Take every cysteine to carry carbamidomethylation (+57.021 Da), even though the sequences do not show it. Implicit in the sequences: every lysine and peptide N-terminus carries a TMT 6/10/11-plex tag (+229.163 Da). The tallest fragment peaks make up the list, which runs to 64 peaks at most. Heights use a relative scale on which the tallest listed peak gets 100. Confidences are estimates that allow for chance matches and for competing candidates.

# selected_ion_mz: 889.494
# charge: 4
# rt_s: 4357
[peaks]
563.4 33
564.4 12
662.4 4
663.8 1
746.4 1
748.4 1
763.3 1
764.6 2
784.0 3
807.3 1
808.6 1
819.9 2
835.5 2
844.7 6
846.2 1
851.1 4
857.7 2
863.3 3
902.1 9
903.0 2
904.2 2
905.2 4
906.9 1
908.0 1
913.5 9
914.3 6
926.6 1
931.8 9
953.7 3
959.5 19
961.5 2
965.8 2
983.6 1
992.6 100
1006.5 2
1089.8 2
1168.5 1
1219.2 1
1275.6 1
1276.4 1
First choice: GADGKPPSLTLAASTPGPEETLTAATVPPPPR
Certainty: 90%
Could also be: -
Formula: C152[13C]8H262N38[15N]2O50; Share of listed intensity explained: 31%; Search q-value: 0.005; Residues the ladder does not order: G1-A12, S14-T15, P16-L22, T23-T26, P28-R32
Fragment assignments:
563.4: y5
564.4: y5 isotope
662.4: y6
784.0: b12(2+)
913.5: b15(2+)
959.5: y19(2+)
1006.5: y10

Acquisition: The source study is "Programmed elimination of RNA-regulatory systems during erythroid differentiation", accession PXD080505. Organisms in this study: Homo sapiens and Mus musculus. The sample: material: sorted blood reticulocytes; method: TMT multiplexed, SPS-MS3 with FAIMS; fraction: BPRP fraction 06. The proteins had been digested by trypsin. Acquired with CID fragmentation. MS2 resolution: low (0.5 m/z tolerance).